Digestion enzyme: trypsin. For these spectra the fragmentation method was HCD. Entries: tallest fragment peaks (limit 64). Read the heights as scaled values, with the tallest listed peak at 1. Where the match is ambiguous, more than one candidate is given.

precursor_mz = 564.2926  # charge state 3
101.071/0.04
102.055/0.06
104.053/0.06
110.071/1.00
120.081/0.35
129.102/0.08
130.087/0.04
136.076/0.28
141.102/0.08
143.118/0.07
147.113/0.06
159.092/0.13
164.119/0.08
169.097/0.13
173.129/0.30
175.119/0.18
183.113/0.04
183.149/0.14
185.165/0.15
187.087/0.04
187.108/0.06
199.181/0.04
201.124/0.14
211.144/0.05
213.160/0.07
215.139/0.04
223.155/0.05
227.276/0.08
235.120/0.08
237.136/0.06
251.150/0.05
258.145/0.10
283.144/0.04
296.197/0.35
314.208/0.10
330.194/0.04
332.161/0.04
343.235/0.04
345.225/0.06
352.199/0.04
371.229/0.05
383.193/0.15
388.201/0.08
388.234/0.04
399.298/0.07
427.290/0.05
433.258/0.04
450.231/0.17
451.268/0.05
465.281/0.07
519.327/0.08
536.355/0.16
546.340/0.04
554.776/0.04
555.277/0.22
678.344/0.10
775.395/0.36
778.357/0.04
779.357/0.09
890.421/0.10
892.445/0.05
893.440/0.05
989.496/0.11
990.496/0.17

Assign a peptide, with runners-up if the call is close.
1. SLGIYPAVDPLDSTSR | firm

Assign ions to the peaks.
175.119 = y(1), 450.231 = y(4), 678.344 = y(6), 775.395 = y(7), 388.201 = y(7)++, 890.421 = y(8), 989.496 = y(9), 201.124 = b(2), 258.145 = b(3), 371.229 = b(4), 183.113 = b(2)-H2O, 173.129 = a(2), 343.235 = a(4), 332.161 = int. YPA, 383.193 = int. PAVD, 136.076 = immonium Y

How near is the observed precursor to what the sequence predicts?
The theoretical m/z is 564.2931, which gives an error of -0.8 ppm.

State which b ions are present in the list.
b2, b3 and b4.

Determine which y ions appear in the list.
y1, y4, y6, y7, y8 and y9.